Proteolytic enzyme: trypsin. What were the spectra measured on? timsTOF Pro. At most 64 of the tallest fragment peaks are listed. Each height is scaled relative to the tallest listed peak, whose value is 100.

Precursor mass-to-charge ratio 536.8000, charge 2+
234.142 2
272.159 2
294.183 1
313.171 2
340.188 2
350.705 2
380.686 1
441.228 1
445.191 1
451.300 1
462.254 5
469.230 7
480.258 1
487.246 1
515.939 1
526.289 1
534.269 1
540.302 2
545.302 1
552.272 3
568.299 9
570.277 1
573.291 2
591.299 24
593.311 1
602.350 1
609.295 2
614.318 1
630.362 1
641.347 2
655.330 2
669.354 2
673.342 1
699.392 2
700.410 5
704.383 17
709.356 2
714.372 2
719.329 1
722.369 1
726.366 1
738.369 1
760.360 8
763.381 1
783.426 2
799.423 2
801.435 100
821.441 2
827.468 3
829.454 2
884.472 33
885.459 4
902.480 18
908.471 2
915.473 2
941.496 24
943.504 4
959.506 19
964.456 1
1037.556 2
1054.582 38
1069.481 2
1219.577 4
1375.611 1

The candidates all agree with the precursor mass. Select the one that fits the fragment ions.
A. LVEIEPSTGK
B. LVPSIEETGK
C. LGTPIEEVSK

Choose C, LGTPIEEVSK.

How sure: 99%
Identified fragments: 234.142 = y2, 272.159 = b3, 340.188 = internal-PIE, 445.191 = internal-EEVS, 462.254 = y4, 469.230 = internal-PIEE, 480.258 = y9++, 568.299 = internal-PIEEV, 573.291 = y5-H2O, 591.299 = y5, 655.330 = internal-PIEEVS, 704.383 = y6, 722.369 = b7-H2O, 783.426 = y7-H2O, 801.435 = y7, 821.441 = b8-H2O, 884.472 = y8-H2O, 885.459 = y8-NH3, 902.480 = y8, 908.471 = b9-H2O, 941.496 = y9-H2O, 959.506 = y9